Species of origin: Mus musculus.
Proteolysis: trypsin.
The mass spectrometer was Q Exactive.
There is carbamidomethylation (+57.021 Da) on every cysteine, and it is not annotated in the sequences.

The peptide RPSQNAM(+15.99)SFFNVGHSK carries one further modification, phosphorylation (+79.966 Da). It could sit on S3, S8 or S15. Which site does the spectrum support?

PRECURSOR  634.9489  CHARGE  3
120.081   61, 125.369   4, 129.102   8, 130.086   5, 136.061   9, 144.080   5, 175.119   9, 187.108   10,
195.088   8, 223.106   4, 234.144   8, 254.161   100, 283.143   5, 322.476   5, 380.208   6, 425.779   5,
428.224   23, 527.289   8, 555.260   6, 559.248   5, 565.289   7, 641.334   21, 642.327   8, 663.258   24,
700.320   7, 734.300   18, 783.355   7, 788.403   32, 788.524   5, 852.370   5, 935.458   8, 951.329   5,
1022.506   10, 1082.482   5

The site is S3: RPS(+79.97)QNAM(+15.99)SFFNVGHSK. Supporting ion data: b5 at 663.258, b6 at 734.300 and y9 at 1022.506. Fit: S3, not S8. When tested against y4 at 428.224, b5 at 663.258 and y7 at 788.403, the placement at S3 holds and the placement at S15 does not.

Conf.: firm
Peak annotations:
immonium F	120.081
y1-H2O	129.102
y1-NH3	130.086
GH internal	195.088
y2	234.144
b2	254.161
b5-H3PO4++	283.143
y4	428.224
y5	527.289
b5-H3PO4	565.289
y6	641.334
b5	663.258
b6	734.300
b7-H3PO4	783.355
y7	788.403
b8-NH3	951.329
y9	1022.506